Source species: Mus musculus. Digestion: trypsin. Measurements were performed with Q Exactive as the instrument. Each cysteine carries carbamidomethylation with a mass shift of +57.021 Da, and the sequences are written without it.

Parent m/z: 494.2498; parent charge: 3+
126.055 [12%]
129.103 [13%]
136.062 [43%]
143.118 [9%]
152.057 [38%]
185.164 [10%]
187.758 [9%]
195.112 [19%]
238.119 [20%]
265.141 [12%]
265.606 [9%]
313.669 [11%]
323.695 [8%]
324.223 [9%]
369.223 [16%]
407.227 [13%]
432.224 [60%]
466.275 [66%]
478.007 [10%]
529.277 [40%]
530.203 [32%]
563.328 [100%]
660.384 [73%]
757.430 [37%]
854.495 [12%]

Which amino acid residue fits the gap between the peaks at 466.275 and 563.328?
The interval measures 97.053 and matches proline (P), residue mass 97.053.

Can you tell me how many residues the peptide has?
14 residues long.

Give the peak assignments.
195.112: internal-PP
238.119: b3-H3PO4
369.223: y3
432.224: b5-H3PO4
466.275: y4
529.277: b6-H3PO4
530.203: b5
563.328: y5
660.384: y6
757.430: y7
854.495: y8

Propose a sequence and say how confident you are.
S(+79.97)PAPPPPPPPPPPR [very strong]

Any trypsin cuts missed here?
Count: 0.

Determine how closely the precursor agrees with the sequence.
Referenced to the computed m/z of 494.2498, the error is 0.0 ppm.

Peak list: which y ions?
y3, y4, y5, y6, y7 and y8.

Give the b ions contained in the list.
b5.